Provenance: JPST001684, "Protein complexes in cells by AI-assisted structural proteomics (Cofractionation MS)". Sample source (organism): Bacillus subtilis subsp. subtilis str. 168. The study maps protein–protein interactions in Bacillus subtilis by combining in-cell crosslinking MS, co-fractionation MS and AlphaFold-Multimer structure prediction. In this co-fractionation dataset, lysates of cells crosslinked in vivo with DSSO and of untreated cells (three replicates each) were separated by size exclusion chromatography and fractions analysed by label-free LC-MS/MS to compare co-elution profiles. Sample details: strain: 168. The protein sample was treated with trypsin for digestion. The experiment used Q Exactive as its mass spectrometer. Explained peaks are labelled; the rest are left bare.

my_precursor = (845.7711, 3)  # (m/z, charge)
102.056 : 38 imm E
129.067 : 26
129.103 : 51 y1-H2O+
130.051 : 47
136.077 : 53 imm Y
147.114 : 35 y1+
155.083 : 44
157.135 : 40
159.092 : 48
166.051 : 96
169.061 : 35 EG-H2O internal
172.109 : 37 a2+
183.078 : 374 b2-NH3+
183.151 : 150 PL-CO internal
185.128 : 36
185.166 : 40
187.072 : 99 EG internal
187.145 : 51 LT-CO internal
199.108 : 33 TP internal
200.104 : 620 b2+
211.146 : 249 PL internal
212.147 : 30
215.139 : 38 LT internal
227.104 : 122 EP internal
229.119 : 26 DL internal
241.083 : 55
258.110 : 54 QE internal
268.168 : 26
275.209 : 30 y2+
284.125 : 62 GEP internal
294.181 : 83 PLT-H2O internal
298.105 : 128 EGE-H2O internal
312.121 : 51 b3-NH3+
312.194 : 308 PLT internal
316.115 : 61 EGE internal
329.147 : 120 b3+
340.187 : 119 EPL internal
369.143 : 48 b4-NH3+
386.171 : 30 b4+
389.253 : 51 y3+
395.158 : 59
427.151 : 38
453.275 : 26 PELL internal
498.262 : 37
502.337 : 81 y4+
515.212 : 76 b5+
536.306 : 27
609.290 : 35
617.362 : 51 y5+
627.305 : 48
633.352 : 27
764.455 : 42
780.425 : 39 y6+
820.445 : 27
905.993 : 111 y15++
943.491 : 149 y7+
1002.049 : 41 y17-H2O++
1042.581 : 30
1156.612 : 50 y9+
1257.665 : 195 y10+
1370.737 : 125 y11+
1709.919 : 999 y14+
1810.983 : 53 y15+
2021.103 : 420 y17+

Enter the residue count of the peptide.
The peptide is 22 residues long.

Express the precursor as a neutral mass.
From (m/z − 1.00728) × 3 we get 2534.291 Da.

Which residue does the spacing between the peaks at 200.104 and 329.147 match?
They sit 129.043 apart, and that matches glutamate (E) (residue mass 129.043).

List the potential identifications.
AQEGEPLTPELLTNVYYDLNKK
Assignment confidence: confident, 99%

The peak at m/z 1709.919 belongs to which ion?
The peak at m/z 1709.919 comes from y14+, that is, the last 14 residues (PELLTNVYYDLNKK), charge 1+.

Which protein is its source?
Oligopeptidase PepF (pepF, O31605), residues 540 to 561.

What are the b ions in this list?
b2, b3, b4 and b5.